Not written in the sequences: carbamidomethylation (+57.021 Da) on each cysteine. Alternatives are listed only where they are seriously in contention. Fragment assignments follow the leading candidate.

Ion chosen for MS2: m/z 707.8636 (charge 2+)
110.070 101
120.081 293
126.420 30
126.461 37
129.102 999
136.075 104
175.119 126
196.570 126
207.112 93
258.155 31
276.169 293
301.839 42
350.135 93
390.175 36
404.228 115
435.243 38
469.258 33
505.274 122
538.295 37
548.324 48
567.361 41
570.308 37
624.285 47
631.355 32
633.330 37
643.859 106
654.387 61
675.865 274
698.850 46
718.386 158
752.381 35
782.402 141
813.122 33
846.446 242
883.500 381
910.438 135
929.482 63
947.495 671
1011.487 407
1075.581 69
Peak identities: {"y1": 175.119, "y3": 435.243, "y4": 548.324, "y6": 782.402, "y7": 910.438, "y8": 1011.487, "y9 2+": 570.308, "b4": 404.228, "b5": 505.274, "b6": 633.330, "y2-CH4SO": 258.155, "y7-CH4SO": 846.446, "y8-CH4SO": 947.495, "b10-H2O": 1075.581, "parent-CH4SO 2+": 675.865, "parent-H2O 2+": 698.850, "imm(F)": 120.081}
Peptide matches:
#1 AGFKTQSM[+15.9949]LLM[+15.9949]R, 99%
Mods: oxidation on M8 and oxidation on M11
Chemical formula: C60H103N17O18S2
Precursor error: +1.3 ppm
Matched intensity: 49%
Bond coverage: 7 of 11
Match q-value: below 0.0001
Protein: Importin N-terminal domain-containing protein (SMACR_02502, A0A8S8ZG42)
Position in protein: 937-948
Protein's organism: Sordaria macrospora
Precursor neutral mass: 1413.713 Da
Order not fixed by the main ion series: A1-F3, S7-M8, L10-M11

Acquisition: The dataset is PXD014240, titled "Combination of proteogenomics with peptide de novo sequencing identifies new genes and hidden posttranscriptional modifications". The sample was prepared from Sordaria macrospora. Sample details: strain: R19027 (wild type); genotype: wild type; genome: PRJNA391581; material: mycelium; time: 7 days; medium: BMM liquid medium; method: trypsin digestion, pH 8. The peptides result from digestion with trypsin.